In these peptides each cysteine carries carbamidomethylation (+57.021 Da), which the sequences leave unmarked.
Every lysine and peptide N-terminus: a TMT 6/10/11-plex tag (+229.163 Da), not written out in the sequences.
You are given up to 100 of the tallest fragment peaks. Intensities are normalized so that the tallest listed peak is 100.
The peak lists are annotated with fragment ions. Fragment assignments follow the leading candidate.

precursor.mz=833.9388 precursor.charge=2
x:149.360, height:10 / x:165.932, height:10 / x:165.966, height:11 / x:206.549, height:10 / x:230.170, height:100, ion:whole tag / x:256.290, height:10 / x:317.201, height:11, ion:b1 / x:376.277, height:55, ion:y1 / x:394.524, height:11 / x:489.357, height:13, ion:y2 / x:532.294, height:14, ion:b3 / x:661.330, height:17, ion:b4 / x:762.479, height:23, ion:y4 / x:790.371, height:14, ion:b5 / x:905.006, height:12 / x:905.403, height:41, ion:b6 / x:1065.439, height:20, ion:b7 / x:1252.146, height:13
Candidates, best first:
- SSQEEDCLIK - 0.99
PTMs: only the fixed ones | Calculated mass: 1665.8649 Da | Backbone bonds with an ion: 8 of 9 | Source protein: Serine/threonine-protein kinase Chk2 (CHEK2, O96017) | Protein's organism: Homo sapiens | Observed mass: 1665.863 Da | Cleavage: one end was not made by the enzyme | Stretches of unproven order: S2-Q3

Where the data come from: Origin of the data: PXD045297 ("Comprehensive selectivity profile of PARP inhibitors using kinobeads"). Source species: Homo sapiens. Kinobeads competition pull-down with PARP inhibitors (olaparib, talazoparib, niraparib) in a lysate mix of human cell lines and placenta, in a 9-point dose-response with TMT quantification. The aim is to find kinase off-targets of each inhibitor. Experimental condition: material: lysate mix of HEK293, K-562, HepG2 cells and placenta; method: kinobeads pull-down, TMT labelled. Proteolytic enzyme: trypsin.